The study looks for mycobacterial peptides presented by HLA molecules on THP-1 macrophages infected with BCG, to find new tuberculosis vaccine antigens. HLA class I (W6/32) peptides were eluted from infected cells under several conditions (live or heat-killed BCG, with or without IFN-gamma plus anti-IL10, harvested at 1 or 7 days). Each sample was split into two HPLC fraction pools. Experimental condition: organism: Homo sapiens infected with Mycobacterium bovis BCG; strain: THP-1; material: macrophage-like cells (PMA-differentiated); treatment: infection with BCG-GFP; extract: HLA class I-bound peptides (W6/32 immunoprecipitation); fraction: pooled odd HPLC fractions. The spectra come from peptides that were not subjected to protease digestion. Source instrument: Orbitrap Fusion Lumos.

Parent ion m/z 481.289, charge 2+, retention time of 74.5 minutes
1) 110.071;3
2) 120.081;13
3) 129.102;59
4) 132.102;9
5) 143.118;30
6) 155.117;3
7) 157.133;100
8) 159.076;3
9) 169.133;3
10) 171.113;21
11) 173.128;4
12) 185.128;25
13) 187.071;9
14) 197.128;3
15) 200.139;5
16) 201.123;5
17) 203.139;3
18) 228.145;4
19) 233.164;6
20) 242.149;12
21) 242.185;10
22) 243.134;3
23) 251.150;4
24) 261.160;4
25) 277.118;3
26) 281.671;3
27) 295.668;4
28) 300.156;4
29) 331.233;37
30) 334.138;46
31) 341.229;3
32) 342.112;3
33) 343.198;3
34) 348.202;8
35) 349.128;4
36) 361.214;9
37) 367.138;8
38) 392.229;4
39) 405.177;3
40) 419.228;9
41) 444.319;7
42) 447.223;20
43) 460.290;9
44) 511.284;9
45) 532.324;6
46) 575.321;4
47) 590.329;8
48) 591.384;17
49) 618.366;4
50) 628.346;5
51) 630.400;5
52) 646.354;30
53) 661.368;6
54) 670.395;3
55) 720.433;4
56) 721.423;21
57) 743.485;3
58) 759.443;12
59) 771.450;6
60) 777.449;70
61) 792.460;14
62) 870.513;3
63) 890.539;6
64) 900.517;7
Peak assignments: y1 +L (132.102) | y2 +A (203.139) | y3 +K (331.233) | y4 +I (444.319) | y5 +F (591.384) | y6 +E (720.433) | y7 +G (777.449) | y8 +L (890.539) | b2 +AL (185.128) | b3 +G (242.149) | b7 (759.443) | a2 (157.133) | int. LG-CO (143.118) | int. GE-CO (159.076) | int. LG (171.113) | int. GE (187.071) | int. KA (200.139) | int. FI-CO (233.164) | int. IK (242.185) | int. FI (261.160) | int. EF (277.118) | int. LGE (300.156) | int. GEF (334.138) | int. LGEF (447.223) | int. FIKA (460.290) | F immonium (120.081)
Interpretation: ALGEFIKAL
Probability correct: 99%
Runners-up: -
Modifications: none | Formula: C46H76N10O12 | Monoisotopic mass: 960.5644 Da | Explained intensity: 63% | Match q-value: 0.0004 | Residues the ladder does not order: none